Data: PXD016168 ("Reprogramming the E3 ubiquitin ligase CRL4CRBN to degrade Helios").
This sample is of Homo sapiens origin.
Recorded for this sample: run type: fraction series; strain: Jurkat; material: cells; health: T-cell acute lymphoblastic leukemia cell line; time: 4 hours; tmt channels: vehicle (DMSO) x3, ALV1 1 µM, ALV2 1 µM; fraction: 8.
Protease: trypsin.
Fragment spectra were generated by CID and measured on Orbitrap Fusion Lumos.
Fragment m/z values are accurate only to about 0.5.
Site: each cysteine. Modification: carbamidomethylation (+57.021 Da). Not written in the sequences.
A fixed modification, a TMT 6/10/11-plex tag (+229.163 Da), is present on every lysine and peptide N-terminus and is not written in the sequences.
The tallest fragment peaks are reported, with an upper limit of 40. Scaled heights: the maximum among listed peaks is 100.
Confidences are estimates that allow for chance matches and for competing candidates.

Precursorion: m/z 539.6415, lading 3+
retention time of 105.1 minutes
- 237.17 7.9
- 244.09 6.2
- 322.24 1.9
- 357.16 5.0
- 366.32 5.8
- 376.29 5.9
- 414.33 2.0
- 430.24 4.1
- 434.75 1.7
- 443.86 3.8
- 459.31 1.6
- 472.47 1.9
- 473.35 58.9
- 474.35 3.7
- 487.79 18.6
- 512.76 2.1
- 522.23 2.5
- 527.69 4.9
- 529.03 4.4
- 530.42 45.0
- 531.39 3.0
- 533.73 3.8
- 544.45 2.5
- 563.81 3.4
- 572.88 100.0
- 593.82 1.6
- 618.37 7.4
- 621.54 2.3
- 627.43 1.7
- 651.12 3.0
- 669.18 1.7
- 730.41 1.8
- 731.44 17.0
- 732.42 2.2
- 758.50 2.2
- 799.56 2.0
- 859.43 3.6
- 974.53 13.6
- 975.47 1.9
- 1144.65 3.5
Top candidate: MDAAIQDLGPK
Confidence: 99%
Theoretical neutral mass: 1615.9009 Da; Precursor error: +1.1 ppm; From protein: TBC1 domain family member 24 (TBC1D24, Q9ULP9)
Identified fragments: 237.17 -> y2 2+; 357.16 -> b5-H2O 2+; 366.32 -> b5 2+; 376.29 -> y1; 430.24 -> b6 2+; 443.86 -> y6 2+; 473.35 -> y2; 474.35 -> y2 isotope; 487.79 -> b7 2+; 530.42 -> y3; 531.39 -> y3 isotope; 533.73 -> precursor-H2O 3+; 544.45 -> b8 2+; 563.81 -> b9-H2O 2+; 572.88 -> b9 2+; 618.37 -> b4; 621.54 -> b10 2+; 731.44 -> b5; 732.42 -> b5 isotope; 758.50 -> y5; 859.43 -> b6; 974.53 -> b7; 975.47 -> b7 isotope; 1144.65 -> b9